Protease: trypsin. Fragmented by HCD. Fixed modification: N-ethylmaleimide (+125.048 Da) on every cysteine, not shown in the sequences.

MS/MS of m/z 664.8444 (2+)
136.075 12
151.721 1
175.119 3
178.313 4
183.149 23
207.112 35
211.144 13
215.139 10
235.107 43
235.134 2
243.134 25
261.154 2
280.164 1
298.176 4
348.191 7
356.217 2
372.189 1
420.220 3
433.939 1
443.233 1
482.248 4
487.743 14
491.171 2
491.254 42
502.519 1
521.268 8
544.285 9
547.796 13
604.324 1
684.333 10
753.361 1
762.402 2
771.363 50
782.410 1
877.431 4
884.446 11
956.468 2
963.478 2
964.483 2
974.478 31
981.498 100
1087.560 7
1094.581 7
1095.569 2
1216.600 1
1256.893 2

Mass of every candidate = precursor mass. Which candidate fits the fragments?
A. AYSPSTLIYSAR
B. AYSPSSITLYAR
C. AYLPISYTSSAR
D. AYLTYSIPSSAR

C
Matched b and y ions stand at 4 for A, 4 for B, 12 for C and 8 for D.

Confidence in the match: high
Explained peaks: imm Y (136.08), y1 (175.12), int. LP-CO (183.15), a2 (207.11), int. LP (211.14), b2 (235.11), int. PIS-H2O (280.16), int. PIS (298.18), b3 (348.19), y4 (420.22), y9-H2O 2+ (482.25), y9 2+ (491.25), y5 (521.27), y10 2+ (547.80), y6 (684.33), y7 (771.36), y8 (884.45), y9 (981.50), y10 (1094.58)
Likely co-fragmented peptide: IELPDGTTLENK/2 at m/z 665.35, with b2 (243.13), y2 (261.15), b3 (356.22), y7 (762.40), y8 (877.43), y9 (974.48), y10 (1087.56), y11 (1216.60)